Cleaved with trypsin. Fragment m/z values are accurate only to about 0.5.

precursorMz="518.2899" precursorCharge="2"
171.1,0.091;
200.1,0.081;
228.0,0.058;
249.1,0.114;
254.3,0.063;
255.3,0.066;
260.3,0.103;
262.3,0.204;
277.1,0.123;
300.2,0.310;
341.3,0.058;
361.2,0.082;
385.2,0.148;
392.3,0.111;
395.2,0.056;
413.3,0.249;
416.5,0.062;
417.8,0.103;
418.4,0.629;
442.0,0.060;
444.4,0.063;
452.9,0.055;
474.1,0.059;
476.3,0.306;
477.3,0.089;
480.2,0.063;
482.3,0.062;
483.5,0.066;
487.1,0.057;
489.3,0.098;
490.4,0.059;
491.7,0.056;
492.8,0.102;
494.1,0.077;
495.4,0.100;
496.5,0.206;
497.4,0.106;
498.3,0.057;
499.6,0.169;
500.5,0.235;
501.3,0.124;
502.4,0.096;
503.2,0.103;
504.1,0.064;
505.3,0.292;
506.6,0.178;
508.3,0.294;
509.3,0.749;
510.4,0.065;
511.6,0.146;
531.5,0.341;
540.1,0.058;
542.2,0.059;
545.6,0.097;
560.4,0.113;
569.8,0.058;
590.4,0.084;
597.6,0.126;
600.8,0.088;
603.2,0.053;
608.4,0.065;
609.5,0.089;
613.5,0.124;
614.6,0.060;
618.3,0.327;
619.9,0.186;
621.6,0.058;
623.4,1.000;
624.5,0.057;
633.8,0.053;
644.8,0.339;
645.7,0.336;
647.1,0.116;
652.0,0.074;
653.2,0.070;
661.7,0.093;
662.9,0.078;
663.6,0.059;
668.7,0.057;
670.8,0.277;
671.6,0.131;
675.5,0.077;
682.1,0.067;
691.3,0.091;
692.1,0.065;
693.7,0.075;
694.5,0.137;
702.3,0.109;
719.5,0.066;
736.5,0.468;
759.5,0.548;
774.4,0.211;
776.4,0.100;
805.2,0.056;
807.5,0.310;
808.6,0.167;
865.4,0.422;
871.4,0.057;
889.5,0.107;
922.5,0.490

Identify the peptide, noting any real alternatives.
1. IGEIFSELK (prob. 0.99)

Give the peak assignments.
171.1 (b2), 260.3 (y2), 300.2 (b3), 395.2 (b4-H2O), 413.3 (b4), 476.3 (y4), 477.3 (y4 13C), 509.3 (precursor-H2O 2+), 560.4 (b5), 623.4 (y5), 624.5 (y5 13C), 719.5 (y6-NH3), 736.5 (y6), 776.4 (b7), 865.4 (y7), 871.4 (b8-H2O), 889.5 (b8), 922.5 (y8)

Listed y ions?
y2, y4, y5, y6, y7 and y8.

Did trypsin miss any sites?
None were missed.

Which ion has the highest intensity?
m/z 623.4 is identified as y5, representing the last 5 residues (FSELK), charge 1+.

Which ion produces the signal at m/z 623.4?
Peak m/z 623.4 -> y5: the last 5 residues (FSELK), charge 1+.